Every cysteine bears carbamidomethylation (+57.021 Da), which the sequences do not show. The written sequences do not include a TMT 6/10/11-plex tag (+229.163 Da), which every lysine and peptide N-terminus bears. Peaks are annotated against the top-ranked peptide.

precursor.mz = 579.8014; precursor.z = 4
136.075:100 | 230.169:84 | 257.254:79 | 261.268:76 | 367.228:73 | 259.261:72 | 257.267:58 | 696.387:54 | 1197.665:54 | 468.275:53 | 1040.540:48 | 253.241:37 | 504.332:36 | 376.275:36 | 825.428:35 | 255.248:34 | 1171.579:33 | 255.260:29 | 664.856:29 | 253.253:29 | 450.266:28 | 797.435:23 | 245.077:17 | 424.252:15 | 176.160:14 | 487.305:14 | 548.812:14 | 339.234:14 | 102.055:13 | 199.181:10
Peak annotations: 376.275 -> y1 +K, 504.332 -> y2 +Q, 548.812 -> y7^2, 1197.665 -> y8 +T, 664.856 -> y9^2 +M, 367.228 -> b1 +H, 468.275 -> b2 +T, 696.387 -> b4 +ID, 825.428 -> b5 +E, 487.305 -> y2-NH3, 450.266 -> b2-H2O, 339.234 -> a1, 797.435 -> a5, 245.077 -> DE internal, 102.055 -> immonium E, 136.075 -> immonium Y, 230.169 -> cleaved tag
First choice: HTIDEYMTSLEQLQK plus a sodium ion in place of a proton (+21.982 Da), site not determined - probable
Source protein: VWFD domain-containing protein (MGAL_10B024026, A0A8B6HML0); Organism: Mytilus galloprovincialis; Measured neutral mass: 2315.176 Da

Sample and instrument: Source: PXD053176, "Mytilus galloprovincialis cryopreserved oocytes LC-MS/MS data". Source species: Mytilus galloprovincialis. Sample conditions: material: oocytes; multiplexed conditions: seawater control, DMSO 1.5 M, ethylene glycol 1.5 M, each cryoprotectant with flash freezing or monitored slow freezing; fraction: 5. The digest was prepared with trypsin. Acquisition instrument: LTQ Orbitrap Elite.